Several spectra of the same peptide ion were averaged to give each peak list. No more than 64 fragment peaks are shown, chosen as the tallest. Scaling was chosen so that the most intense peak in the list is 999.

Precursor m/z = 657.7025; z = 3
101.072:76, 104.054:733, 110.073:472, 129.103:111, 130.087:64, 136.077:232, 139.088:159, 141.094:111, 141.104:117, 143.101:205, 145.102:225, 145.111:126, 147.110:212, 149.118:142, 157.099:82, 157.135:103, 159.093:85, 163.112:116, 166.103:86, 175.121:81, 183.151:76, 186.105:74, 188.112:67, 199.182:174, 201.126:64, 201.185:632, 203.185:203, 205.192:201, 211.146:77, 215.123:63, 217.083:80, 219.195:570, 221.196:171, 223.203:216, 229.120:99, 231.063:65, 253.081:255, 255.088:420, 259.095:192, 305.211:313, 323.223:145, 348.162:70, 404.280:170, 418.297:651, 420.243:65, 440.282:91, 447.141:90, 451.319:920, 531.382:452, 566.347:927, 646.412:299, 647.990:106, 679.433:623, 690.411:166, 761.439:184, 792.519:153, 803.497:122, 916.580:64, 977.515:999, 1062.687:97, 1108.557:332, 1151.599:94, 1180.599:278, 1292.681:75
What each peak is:
451.319  y1+ +K(itraq8)
566.347  y2+ +D
679.433  y3+ +I
792.519  y4+ +I
418.297  b1+ +(itraq8)-L
531.382  b2+ +L
646.412  b3+ +N(deam)
761.439  b4+ +D
977.515  b6+ +TD
1108.557  b7+ +M
1292.681  b9+ +AI
201.126  int LN(deam)-CO
217.083  int DT
229.120  int LN(deam)
231.063  int N(deam)D
447.141  int N(deam)DTD
104.054  M immonium
305.211  whole tag
Candidate: (itraq8)-LLN(deam)DTDMAIIDK(itraq8) [very high]
Mods: an iTRAQ 8-plex tag on the N-terminus, deamidation on N3 and an iTRAQ 8-plex tag on K12
Molecular formula: C72[13C]14H147N19[15N]2O28S
Organism: Escherichia coli
Order taken from the database: T5-D6

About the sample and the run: Sampled organism(s): Escherichia coli. The method of fragmentation was HCD.